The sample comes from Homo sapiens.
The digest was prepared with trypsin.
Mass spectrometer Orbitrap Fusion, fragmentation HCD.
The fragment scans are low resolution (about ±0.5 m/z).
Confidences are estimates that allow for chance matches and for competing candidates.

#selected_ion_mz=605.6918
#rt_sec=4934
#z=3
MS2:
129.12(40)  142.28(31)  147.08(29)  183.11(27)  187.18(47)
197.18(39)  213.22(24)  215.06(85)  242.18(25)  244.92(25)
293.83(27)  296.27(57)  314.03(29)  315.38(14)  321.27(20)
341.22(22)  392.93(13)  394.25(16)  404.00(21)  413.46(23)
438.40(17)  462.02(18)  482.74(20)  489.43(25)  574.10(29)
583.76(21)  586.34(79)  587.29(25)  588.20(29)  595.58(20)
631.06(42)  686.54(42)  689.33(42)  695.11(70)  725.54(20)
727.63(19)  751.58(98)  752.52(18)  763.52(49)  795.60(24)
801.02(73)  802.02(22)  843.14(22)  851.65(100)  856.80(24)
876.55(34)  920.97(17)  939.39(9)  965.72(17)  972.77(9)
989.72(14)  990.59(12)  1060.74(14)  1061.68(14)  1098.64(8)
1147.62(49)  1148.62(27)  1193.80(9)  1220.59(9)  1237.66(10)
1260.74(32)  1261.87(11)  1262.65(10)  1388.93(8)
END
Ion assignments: 851.65 -> y16++; 751.58 -> y14++; 215.06 -> b2; 801.02 -> y15++; 695.11 -> y13++; 296.27 -> b3-H2O; 1147.62 -> y11; 763.52 -> y7; 187.18 -> a2; 631.06 -> y12++; 129.12 -> y1-H2O; 197.18 -> b2-H2O; 876.55 -> y8; 1260.74 -> y12; 314.03 -> b3; 147.08 -> y1; 1148.62 -> y11 isotope; 321.27 -> y3; 1060.74 -> y10; 989.72 -> y9; 1261.87 -> y12 isotope; 939.39 -> b9; 1388.93 -> y13
Call: ITVLQLSALLKQADSSK
Confidence in the match: confident, 99%
Modifications: none
Elemental formula: C80H143N21O26
Calculated monoisotopic mass: 1814.0513 Da
Error: +1.2 ppm
Bond coverage: 12 of 16
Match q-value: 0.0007
Measured neutral mass: 1814.054 Da